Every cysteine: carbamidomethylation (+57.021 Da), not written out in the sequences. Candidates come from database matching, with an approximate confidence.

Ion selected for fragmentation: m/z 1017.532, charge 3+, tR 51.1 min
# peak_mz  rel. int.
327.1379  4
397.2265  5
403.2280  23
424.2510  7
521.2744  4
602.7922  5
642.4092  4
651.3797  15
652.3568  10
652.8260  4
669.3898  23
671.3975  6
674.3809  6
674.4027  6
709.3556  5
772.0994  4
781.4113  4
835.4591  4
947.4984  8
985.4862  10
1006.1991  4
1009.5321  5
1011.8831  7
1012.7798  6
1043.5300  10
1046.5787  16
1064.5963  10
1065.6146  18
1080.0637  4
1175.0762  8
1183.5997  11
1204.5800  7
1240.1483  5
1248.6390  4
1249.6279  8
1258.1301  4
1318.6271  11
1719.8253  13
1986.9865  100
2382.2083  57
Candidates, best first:
#1 NLLNTLPQAVPGITSNVNNGSNGTATVDLR (confidence 90%)
Modifications: none
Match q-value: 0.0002
Source protein: TonB-dependent receptor (CCNA_02910, A0A0H3CBS1)
Species: Caulobacter vibrioides
Neutral mass: 3049.574 Da
Cleavage: one end was not made by the enzyme
Order not shown by the fragments: N1-L6, P7-A9, P11-I13, T14-N16, N19-T24, A25-V27, D28-R30
Fragment assignments: y3 403.2280 | y12++ 602.7922 | b6-H2O 651.3797 | b6-NH3 652.3568 | b6 669.3898 | y6 674.3809 | y14++ 709.3556 | y20-NH3++ 985.4862 | y21++ 1043.5300 | b10-H2O 1046.5787 | b10 1064.5963 | y12 1204.5800 | y13 1318.6271 | y17 1719.8253 | y20 1986.9865 | y24 2382.2083

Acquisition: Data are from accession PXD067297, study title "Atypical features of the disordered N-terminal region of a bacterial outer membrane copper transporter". Sample species: Caulobacter vibrioides NA1000. Sample details: strain: NA1000; medium: PYE. Proteins were proteolysed with trypsin. Analysis was carried out on timsTOF Pro.